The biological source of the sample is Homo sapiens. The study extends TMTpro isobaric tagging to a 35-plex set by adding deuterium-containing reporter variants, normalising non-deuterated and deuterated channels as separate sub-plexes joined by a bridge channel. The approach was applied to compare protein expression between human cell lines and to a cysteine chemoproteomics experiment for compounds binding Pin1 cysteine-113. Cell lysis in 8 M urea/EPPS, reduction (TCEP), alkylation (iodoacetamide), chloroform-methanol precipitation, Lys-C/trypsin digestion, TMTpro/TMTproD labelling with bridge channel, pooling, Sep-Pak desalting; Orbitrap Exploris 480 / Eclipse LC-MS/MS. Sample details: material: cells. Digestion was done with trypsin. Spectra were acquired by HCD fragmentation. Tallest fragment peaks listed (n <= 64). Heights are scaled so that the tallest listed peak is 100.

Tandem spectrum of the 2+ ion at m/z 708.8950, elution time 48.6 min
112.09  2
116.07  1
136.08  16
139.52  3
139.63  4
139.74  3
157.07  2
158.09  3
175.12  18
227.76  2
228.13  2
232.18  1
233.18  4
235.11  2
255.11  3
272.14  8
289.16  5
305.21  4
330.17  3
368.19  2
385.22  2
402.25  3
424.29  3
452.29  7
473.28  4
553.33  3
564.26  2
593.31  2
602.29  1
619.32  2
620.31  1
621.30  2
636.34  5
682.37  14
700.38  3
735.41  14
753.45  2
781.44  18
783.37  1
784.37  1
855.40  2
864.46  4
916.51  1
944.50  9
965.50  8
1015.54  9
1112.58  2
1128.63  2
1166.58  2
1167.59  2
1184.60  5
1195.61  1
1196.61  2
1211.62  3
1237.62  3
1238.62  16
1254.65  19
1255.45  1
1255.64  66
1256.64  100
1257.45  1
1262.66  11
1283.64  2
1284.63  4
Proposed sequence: [TMTpro]-FTEVYAINR (confidence 99%)
Molecular formula: C59[13C]7H102N14[15N]2O18 | Theoretical neutral mass: 1415.7734 Da | Precursor error: +1.5 ppm | Matched intensity: 38% | Bond coverage: 8 of 8 | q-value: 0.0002 | Protein's organism: Homo sapiens | Neutral mass: 1415.775 Da
Matched peaks: imm(R-NH3) (112.09) | imm(Y) (136.08) | y1-NH3 (158.09) | y1 (175.12) | y2-NH3 (272.14) | y2 (289.16) | cleaved tag (305.21) | internal TEV (330.17) | y3-NH3 (385.22) | y3 (402.25) | a1 (424.29) | b1 (452.29) | y4 (473.28) | b2 (553.33) | y5-NH3 (619.32) | y5 (636.34) | b3 (682.37) | prec-NH3^2+ (700.38) | y6 (735.41) | a4 (753.45) | b4 (781.44) | y7 (864.46) | a5 (916.51) | b5 (944.50) | y8 (965.50) | b6 (1015.54) | b7 (1128.63)